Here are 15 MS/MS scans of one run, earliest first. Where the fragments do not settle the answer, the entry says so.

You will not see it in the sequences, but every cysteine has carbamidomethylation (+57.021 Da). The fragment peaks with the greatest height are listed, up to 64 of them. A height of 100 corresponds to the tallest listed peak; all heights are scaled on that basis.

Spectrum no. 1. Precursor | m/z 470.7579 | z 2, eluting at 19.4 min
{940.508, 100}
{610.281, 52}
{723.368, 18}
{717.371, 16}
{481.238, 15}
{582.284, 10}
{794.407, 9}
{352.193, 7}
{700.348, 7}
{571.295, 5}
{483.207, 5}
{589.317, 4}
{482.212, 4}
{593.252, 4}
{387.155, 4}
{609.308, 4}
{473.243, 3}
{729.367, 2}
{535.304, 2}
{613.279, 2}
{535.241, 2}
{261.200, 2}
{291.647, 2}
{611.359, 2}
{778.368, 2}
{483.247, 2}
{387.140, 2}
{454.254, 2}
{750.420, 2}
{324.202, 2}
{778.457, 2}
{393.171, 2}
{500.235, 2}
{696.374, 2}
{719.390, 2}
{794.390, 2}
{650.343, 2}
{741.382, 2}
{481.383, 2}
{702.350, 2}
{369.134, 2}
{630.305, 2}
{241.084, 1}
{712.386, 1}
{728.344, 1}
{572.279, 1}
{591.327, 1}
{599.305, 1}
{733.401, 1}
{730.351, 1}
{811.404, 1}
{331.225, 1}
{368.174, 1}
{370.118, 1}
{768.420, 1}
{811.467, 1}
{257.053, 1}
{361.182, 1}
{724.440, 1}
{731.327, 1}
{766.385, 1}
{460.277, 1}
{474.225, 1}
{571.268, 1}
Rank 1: EHTLEIAK - good, 85%; none of these - speculative, 15%
Modifications: none; Precursor mass error: -1.4 ppm; Bonds covered: 5 of 7
Fragment ions: 940.508 [precursor], 610.281 [b5], 723.368 [b6], 481.238 [b4], 794.407 [b7], 811.467 [y7], 460.277 [y4]

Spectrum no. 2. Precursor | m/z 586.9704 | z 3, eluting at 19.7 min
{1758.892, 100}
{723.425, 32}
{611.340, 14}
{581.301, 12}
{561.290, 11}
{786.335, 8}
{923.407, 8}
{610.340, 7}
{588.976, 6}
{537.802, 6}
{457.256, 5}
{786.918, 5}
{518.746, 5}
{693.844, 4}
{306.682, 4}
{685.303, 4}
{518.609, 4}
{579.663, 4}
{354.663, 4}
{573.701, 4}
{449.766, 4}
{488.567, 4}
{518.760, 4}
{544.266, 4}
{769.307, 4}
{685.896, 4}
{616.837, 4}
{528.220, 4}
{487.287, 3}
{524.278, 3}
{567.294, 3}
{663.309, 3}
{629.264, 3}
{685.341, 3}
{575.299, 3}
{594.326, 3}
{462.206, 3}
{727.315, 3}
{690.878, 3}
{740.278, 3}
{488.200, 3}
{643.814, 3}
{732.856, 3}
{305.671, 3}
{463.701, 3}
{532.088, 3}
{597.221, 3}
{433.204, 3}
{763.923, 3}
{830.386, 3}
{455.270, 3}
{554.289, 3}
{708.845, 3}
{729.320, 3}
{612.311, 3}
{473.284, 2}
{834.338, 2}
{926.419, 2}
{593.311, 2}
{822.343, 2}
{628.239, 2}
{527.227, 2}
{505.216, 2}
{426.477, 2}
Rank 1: TSSNHSATHLLHQGLR - good, 90%
Modifications: none; Precursor mass error: -1.6 ppm; Bonds covered: 8 of 15
Fragment ions: 1758.892 [precursor], 723.425 [y6], 581.301 [precursor-NH3³⁺], 786.335 [b8], 923.407 [b9], 610.340 [y5], 537.802 [y9²⁺], 518.746 [b10²⁺], 685.303 [b7], 769.307 [b8-NH3], 616.837 [y11²⁺], 487.287 [y8²⁺], 524.278 [y14³⁺], 462.206 [b9²⁺], 643.814 [b12²⁺], 305.671 [y5²⁺], 597.221 [b6-NH3], 455.270 [y4-H2O], 473.284 [y4], 593.311 [y5-NH3], 527.227 [b5]

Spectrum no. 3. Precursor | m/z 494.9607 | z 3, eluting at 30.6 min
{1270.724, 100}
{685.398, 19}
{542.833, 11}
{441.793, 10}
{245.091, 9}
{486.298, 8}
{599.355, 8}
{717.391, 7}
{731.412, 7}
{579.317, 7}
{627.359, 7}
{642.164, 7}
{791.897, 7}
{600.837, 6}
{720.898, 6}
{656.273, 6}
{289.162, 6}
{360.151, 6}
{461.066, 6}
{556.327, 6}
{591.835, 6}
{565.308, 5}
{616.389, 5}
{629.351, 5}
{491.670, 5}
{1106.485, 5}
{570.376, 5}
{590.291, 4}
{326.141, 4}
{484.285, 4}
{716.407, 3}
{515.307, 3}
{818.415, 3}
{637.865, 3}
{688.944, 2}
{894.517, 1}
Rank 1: LVADLVRGQKVER - good, 90%
Modifications: none; Precursor mass error: -5.1 ppm; Bonds covered: 4 of 12
Fragment ions: 1270.724 [y11], 685.398 [y12²⁺], 542.833 [y9²⁺], 627.359 [y11-NH3²⁺], 591.835 [y10-NH3²⁺], 484.285 [internal-DLVR], 716.407 [y6]

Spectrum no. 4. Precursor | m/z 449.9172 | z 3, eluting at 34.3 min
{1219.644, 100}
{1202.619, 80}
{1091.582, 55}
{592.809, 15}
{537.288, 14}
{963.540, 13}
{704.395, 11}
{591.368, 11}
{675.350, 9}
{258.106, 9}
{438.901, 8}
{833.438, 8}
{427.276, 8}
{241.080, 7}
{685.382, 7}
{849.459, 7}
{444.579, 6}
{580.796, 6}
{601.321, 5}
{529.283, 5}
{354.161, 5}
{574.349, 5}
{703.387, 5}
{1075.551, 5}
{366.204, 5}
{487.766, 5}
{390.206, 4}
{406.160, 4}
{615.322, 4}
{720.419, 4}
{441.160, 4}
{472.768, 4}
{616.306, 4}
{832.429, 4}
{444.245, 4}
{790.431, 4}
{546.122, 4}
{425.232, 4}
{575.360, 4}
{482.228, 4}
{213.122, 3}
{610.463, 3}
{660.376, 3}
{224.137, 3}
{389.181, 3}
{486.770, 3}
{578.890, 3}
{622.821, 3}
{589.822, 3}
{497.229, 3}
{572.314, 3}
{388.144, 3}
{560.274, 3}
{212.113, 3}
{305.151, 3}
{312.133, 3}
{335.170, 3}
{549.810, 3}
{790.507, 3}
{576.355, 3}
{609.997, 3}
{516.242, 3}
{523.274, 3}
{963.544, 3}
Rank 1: KQELEEFIRR - firm, 98%
Modifications: none; Precursor mass error: -0.7 ppm; Bonds covered: 5 of 9
Fragment ions: 1219.644 [y9], 1202.619 [y9-NH3], 1091.582 [y8], 537.288 [y8-H2O²⁺], 591.368 [y4], 427.276 [y3-NH3], 849.459 [y6], 444.579 [precursor-NH3³⁺ iso1], 601.321 [y9-H2O²⁺], 574.349 [y4-NH3], 703.387 [y5-NH3], 406.160 [internal-EEF], 720.419 [y5], 472.768 [y7-H2O²⁺], 832.429 [y6-NH3], 444.245 [precursor-NH3³⁺], 425.232 [y6²⁺]

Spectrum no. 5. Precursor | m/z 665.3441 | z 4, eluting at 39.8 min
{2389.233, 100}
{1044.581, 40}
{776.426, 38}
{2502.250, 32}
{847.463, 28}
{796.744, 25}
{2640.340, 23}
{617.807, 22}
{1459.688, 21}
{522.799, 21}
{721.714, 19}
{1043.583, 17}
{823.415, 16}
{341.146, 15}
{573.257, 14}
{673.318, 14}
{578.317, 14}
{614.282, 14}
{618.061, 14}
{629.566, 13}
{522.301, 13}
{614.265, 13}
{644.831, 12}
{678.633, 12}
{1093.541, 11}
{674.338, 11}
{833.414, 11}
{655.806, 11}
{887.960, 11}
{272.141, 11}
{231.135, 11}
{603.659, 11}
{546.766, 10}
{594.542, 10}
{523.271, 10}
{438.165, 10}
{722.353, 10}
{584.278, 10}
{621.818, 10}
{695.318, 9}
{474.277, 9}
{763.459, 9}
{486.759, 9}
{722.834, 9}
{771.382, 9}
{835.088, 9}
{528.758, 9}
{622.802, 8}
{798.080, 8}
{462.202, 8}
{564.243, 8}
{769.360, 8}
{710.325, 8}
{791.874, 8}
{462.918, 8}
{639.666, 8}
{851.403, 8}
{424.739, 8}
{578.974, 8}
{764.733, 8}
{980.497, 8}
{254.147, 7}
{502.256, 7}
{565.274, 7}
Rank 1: GVNPENLEAKGFGSSQPVASNKTAAGK - tentative, 60%; none of these - tentative, 40%
Fragment ions: 776.426 [y8], 2502.250 [y25], 847.463 [y9], 796.744 [y24³⁺], 1043.583 [y11], 522.301 [y11²⁺], 546.766 [b11-NH3²⁺], 578.974 [y18³⁺]

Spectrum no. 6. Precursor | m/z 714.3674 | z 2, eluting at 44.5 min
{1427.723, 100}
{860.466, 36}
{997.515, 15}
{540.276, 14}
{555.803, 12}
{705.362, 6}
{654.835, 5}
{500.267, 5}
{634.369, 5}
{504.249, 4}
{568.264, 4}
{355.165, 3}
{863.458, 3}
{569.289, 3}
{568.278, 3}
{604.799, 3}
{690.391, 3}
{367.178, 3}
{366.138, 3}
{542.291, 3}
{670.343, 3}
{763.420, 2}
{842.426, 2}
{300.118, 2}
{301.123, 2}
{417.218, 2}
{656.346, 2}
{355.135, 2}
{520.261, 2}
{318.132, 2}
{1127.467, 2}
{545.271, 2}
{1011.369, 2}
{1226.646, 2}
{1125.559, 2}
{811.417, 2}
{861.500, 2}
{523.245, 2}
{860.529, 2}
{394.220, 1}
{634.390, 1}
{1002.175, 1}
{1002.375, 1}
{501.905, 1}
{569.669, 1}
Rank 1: TTDIHPEGAIFAR - good, 90%
Modifications: none; Precursor mass error: -0.2 ppm; Bonds covered: 5 of 12
Fragment ions: 860.466 [y8], 997.515 [y9], 540.276 [a5], 555.803 [y10²⁺], 705.362 [precursor-H2O²⁺], 654.835 [y12-H2O²⁺], 634.369 [y6], 355.165 [internal-PEGA], 568.278 [b5], 604.799 [y11-NH3²⁺], 763.420 [y7], 300.118 [b3-H2O], 318.132 [b3]

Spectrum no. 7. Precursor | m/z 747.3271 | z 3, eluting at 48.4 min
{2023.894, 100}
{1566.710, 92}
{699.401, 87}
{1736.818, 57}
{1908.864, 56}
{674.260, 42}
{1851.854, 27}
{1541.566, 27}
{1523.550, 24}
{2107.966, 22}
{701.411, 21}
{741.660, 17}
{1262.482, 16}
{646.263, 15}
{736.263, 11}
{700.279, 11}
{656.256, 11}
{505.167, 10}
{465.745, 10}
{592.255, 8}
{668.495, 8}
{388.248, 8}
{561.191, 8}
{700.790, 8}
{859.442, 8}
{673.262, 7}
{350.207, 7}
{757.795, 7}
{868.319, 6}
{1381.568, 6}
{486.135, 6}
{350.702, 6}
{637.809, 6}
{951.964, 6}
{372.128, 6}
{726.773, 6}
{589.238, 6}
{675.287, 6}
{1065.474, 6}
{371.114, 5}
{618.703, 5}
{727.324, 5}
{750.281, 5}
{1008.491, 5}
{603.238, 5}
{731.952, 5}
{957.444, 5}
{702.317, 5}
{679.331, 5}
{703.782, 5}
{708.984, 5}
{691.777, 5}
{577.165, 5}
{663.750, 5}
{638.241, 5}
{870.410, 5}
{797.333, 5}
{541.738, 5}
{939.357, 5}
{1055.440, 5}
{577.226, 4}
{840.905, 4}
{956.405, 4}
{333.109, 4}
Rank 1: DTDGDGIYDKDDACPDVAGLK - firm, 99%
Modifications: only the fixed ones; Precursor mass error: +0.4 ppm; Bonds covered: 11 of 20
Fragment ions: 2023.894 [y19], 1566.710 [y14], 699.401 [y7], 1736.818 [y16], 1908.864 [y18], 674.260 [b7], 1851.854 [y17], 1541.566 [b14], 1523.550 [b14-H2O], 741.660 [precursor-NH3³⁺], 646.263 [a7], 656.256 [b7-H2O], 465.745 [y9²⁺], 388.248 [y4], 859.442 [y8], 350.207 [y7²⁺], 868.319 [b16-H2O²⁺], 589.238 [b11-H2O²⁺], 371.114 [b4-H2O], 702.317 [y13²⁺], 708.984 [y20³⁺]

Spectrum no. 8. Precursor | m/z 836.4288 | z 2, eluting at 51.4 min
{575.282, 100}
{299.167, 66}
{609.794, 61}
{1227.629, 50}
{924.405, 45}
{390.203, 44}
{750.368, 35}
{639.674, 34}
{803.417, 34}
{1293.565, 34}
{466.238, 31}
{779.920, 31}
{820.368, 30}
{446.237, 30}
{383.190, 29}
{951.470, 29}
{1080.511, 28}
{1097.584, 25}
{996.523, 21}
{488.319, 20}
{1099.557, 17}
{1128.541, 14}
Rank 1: NALFEPIHGSYPQAK - good, 90%
Modifications: none; Precursor mass error: +0.8 ppm; Bonds covered: 4 of 14
Fragment ions: 575.282 [b5], 299.167 [b3], 390.203 [internal-LFE], 750.368 [y7], 446.237 [b4], 1097.584 [y10]

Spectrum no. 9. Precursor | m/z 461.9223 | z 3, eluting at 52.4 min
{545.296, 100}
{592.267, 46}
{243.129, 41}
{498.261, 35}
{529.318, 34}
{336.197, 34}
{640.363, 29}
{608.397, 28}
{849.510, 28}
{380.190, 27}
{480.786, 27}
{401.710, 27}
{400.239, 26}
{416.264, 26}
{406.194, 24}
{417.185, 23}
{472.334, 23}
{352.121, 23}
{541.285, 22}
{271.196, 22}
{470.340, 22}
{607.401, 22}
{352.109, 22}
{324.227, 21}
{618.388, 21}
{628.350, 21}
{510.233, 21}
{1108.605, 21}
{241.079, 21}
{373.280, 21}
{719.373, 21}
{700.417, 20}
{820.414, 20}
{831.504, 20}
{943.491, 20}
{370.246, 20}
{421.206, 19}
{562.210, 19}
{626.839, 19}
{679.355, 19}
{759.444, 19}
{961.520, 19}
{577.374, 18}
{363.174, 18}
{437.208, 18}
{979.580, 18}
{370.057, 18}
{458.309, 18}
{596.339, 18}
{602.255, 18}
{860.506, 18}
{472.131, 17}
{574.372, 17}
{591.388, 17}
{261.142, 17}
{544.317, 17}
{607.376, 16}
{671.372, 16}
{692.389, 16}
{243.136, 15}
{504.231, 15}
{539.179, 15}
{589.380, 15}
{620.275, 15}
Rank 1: YIEEEIHPILK - firm, 98%
Modifications: none; Precursor mass error: +0.4 ppm; Bonds covered: 5 of 10
Fragment ions: 545.296 [y9-H2O²⁺], 849.510 [y7], 380.190 [internal-EIH], 480.786 [y8-H2O²⁺], 416.264 [y7-H2O²⁺], 406.194 [b3], 470.340 [y4], 607.401 [y5], 324.227 [internal-PIL], 373.280 [y3], 831.504 [y7-H2O], 961.520 [y8-NH3]

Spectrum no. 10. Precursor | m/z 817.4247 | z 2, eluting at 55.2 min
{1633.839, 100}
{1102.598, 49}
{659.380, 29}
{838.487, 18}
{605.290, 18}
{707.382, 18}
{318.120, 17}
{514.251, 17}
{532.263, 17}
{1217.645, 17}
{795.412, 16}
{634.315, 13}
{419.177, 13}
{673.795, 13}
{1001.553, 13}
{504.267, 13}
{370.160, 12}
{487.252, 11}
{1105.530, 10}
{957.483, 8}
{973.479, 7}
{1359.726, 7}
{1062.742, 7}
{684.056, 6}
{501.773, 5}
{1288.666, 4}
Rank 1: TTDTITYLHQIAEK - good, 90%
Modifications: none; Precursor mass error: -0.6 ppm; Bonds covered: 4 of 13
Fragment ions: 1102.598 [y9], 838.487 [y7], 707.382 [y6-H2O], 514.251 [b5-H2O], 532.263 [b5], 419.177 [b4], 1001.553 [y8], 504.267 [a5]

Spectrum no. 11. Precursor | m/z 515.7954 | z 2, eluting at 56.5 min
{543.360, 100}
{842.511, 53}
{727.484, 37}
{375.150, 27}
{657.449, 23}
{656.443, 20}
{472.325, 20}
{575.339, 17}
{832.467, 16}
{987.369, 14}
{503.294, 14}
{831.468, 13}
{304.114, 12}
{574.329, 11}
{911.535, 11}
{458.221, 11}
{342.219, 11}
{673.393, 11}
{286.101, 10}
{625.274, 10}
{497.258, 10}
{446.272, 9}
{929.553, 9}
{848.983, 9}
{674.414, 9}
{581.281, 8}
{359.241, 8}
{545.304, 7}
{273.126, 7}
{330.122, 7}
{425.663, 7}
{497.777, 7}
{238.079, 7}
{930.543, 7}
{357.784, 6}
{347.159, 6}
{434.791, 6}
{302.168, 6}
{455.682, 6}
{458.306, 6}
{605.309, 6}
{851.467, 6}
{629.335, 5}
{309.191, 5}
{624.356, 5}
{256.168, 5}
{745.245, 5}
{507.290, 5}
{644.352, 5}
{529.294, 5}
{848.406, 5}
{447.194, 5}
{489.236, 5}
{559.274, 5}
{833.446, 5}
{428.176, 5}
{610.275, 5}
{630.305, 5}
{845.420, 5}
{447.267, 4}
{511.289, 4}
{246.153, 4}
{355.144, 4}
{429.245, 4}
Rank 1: TSDAIALALR - firm, 99%
Modifications: none; Precursor mass error: -5.4 ppm; Bonds covered: 6 of 9
Fragment ions: 543.360 [y5], 842.511 [y8], 727.484 [y7], 375.150 [b4], 656.443 [y6], 472.325 [y4], 304.114 [b3], 911.535 [y9-H2O], 286.101 [b3-H2O], 359.241 [y3], 347.159 [a4], 256.168 [internal-AIA], 507.290 [precursor-NH3²⁺], 559.274 [b6]

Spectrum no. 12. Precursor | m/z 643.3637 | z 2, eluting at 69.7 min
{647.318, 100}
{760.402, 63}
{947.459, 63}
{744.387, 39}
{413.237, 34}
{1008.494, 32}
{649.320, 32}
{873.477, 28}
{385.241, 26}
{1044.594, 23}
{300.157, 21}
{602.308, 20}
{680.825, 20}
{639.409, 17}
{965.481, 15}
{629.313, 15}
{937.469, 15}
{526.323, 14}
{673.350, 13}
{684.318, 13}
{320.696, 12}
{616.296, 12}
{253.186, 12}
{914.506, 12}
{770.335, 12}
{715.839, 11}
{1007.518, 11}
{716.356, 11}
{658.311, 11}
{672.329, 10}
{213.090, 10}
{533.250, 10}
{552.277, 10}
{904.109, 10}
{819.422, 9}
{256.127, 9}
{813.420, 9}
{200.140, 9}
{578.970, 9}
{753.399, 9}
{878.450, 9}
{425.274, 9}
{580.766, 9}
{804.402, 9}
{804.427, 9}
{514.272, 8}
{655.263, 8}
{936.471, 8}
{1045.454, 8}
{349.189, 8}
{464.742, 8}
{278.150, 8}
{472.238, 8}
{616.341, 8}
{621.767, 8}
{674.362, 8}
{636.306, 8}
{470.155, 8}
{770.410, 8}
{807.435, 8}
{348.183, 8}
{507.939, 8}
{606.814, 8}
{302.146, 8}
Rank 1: IEGILIPTMNGK - good, 90%
Modifications: none; Precursor mass error: +1.3 ppm; Bonds covered: 4 of 11
Fragment ions: 647.318 [y6], 760.402 [y7], 413.237 [b4], 873.477 [y8], 300.157 [b3], 639.409 [b6], 629.313 [y6-H2O], 526.323 [b5], 425.274 [internal-LIPT]

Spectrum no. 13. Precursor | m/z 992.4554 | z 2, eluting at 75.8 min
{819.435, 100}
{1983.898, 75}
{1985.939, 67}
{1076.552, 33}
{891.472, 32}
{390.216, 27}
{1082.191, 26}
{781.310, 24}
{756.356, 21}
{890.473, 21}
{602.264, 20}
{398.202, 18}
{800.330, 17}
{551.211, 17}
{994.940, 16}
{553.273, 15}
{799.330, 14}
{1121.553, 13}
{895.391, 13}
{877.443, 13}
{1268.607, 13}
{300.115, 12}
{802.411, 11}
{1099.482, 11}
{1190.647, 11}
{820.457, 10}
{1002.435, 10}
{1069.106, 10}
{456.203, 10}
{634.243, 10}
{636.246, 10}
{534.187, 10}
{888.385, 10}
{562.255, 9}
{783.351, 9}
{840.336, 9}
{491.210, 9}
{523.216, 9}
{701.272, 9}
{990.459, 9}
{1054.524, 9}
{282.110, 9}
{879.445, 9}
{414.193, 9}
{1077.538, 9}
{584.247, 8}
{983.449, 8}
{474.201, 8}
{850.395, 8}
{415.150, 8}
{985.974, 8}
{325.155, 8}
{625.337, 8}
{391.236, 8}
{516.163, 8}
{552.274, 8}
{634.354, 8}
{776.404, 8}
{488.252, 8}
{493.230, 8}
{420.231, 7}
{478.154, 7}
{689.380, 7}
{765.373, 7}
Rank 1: EVNMQDFGGETSWIGWK - good, 90%
Modifications: none; Precursor mass error: +6.5 ppm; Bonds covered: 6 of 16
Fragment ions: 1983.898 [precursor], 390.216 [y3], 602.264 [b5], 877.443 [y7], 584.247 [b5-H2O], 983.449 [precursor-H2O²⁺], 474.201 [b4], 325.155 [b3-H2O], 776.404 [y6], 689.380 [y5]

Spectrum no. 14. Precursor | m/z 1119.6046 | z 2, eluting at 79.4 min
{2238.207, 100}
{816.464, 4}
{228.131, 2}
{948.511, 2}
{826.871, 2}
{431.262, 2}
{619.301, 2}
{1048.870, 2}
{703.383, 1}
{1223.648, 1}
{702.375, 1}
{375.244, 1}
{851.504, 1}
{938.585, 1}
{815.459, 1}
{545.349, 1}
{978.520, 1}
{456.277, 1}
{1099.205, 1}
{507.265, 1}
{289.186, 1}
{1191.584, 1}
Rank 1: ALTLGYTLDQDFIKDLGINK - good, 90%
Modifications: none; Precursor mass error: +0.1 ppm; Bonds covered: 5 of 19
Fragment ions: 2238.207 [precursor], 948.511 [b9], 431.262 [y4], 703.383 [y12²⁺], 702.375 [b7-H2O], 815.459 [b8-H2O], 456.277 [b5], 1191.584 [b11]

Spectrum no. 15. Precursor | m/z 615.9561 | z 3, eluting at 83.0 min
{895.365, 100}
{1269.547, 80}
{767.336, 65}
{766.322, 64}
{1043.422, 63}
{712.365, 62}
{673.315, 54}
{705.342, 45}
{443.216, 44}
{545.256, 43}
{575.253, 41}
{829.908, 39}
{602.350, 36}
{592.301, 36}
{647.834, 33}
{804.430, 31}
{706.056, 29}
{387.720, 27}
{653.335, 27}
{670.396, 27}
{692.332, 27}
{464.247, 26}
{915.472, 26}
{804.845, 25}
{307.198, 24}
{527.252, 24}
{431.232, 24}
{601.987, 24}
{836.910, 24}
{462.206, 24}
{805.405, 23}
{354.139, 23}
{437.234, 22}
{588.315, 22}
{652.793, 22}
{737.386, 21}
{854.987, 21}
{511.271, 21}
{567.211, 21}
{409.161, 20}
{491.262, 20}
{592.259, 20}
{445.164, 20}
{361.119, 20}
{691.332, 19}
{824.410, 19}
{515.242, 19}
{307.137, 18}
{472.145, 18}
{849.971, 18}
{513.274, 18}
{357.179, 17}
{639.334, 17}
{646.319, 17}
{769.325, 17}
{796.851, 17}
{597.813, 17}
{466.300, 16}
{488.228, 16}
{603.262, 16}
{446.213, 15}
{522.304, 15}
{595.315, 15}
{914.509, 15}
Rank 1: VDLDTFLFEMENMNK - good, 90%
Modifications: none; Precursor mass error: +7.6 ppm; Bonds covered: 4 of 14
Fragment ions: 895.365 [y7], 766.322 [y6], 673.315 [b6-H2O], 443.216 [b4], 691.332 [b6], 488.228 [y4-H2O]

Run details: Species of origin: Flavobacterium johnsoniae. Conditions of this sample: medium: CYE medium. The protease used was trypsin. MS instrument: timsTOF Pro.